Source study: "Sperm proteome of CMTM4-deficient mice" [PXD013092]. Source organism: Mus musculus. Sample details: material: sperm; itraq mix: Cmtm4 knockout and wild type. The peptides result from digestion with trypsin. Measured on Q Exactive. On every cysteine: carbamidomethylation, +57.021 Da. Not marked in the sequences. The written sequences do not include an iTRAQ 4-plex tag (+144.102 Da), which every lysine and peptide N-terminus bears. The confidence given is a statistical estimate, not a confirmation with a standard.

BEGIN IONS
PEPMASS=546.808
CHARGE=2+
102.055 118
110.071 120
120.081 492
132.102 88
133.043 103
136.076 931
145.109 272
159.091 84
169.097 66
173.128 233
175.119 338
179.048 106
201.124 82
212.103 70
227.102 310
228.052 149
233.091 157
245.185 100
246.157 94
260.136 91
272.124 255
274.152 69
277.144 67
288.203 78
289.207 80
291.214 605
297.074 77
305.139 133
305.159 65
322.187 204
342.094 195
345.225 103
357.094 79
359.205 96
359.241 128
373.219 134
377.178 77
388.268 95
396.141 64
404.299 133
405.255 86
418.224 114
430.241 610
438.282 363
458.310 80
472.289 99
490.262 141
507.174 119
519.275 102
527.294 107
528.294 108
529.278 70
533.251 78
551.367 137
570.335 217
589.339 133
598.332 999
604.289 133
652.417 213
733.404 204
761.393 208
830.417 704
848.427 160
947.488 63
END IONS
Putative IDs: {"DLGPAYSIL": "confident, 99%"}
Elemental formula: C48[13C]3H81N10[15N]O15
Bond coverage: 8 of 8
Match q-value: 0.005
Protein: Ciliary microtubule associated protein 1A (Cimap1a, Q920N1)
Protein positions: 82-90
Organism: Mus musculus
Precursor neutral mass: 1091.601 Da
Residues the ladder does not order: none
Fragment matches: y1 at 132.102, y2 at 245.185, b1 at 260.136, b2 at 373.219, b3 at 430.241, b4 at 527.294, b5 at 598.332, b6 at 761.393, b7 at 848.427, b7-18 at 830.417, a2 at 345.225, a5 at 570.335, a6 at 733.404, imm Y at 136.076, tag ion at 145.109